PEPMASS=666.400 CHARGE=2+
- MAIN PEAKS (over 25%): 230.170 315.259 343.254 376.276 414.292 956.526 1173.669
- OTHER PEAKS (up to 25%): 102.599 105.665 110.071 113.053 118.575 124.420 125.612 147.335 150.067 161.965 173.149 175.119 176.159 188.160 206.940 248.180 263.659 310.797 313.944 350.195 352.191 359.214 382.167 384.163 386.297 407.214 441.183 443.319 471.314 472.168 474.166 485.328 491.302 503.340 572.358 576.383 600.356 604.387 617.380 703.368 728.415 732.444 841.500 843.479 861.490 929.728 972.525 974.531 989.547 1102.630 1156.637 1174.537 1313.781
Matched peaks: tag ion (230.170), a1 (315.259), b1 (343.254), y1 (376.276), a2 (443.319), b2 (471.314), y2 (491.302), a3 (572.358), b3 (600.356), y3 (604.387), b4 (728.415), y4 (732.444), b5 (841.500), y5-H2O (843.479), y5 (861.490), b6 (956.526), y6-NH3 (972.525), y6 (989.547)
Potential peptides:
- (+229.16)-LQEQLDK(+229.16): 0.99
Calculated monoisotopic mass: 1330.7862 Da; Share of listed intensity explained: 55%; Cleavages seen: 6 of 6; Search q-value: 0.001; Precursor neutral mass: 1330.785 Da; Residues the ladder does not order: none

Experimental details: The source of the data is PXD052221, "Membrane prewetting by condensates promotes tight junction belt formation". The biological material was derived from Canis lupus familiaris. Experimental condition: strain: MDCK-II. Protease used: trypsin. Analysis was carried out on Orbitrap Fusion Lumos.